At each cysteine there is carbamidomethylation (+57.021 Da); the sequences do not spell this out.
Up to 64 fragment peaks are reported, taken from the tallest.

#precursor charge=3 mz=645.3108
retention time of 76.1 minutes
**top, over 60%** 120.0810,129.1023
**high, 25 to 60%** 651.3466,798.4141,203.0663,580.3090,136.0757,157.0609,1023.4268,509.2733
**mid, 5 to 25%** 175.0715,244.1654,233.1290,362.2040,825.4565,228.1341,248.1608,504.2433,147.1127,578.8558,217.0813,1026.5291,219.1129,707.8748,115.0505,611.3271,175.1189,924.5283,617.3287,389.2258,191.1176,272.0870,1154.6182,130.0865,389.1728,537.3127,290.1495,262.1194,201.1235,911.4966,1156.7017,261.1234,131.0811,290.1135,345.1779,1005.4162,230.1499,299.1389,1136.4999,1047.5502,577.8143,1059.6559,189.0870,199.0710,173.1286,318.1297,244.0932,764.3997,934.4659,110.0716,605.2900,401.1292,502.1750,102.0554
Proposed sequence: SDSETPYKDIFAAFNTK
Posterior probability: 99%
Also possible: none close
Molecular formula: C87H128N20O30 | Calculated monoisotopic mass: 1932.9105 Da | Backbone bonds with an ion: 12 of 16 | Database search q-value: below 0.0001 | Precursor neutral mass: 1932.911 Da | Order not fixed by the main ion series: S1-D2, S3-T5, P6-Y7
Identified fragments: 120.0810 = imm(F); 129.1023 = y1-18; 651.3466 = y6; 798.4141 = y7; 203.0663 = b2; 580.3090 = y5; 136.0757 = imm(Y); 1023.4268 = b9; 509.2733 = y4; 175.0715 = a2; 233.1290 = internal PY-28; 362.2040 = y3; 248.1608 = y2; 504.2433 = internal PYKD; 147.1127 = y1; 217.0813 = internal SE; 1026.5291 = y9; 219.1129 = internal FA; 707.8748 = y12^2+; 617.3287 = internal PYKDI; 191.1176 = internal FA-28; 272.0870 = b3-18; 1154.6182 = y10; 130.0865 = y1-17; 290.1495 = internal FAA; 262.1194 = internal FN; 911.4966 = y8; 261.1234 = internal PY; 345.1779 = y3-17; 1005.4162 = b9-18; 230.1499 = y2-18; 577.8143 = y10^2+; 189.0870 = internal SE-28; 199.0710 = internal SE-18; 318.1297 = internal SET; 764.3997 = internal PYKDIF; 401.1292 = b4-18; 502.1750 = b5-18; 102.0554 = imm(E)

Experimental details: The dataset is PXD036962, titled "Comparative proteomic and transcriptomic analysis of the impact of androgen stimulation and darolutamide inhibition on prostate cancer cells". Organism(s): Homo sapiens. Conditions of this sample: strain: VCaP; material: prostate cancer cell line. Cleaved with trypsin. Peptides were fragmented with HCD and the spectra were recorded on Q Exactive Plus.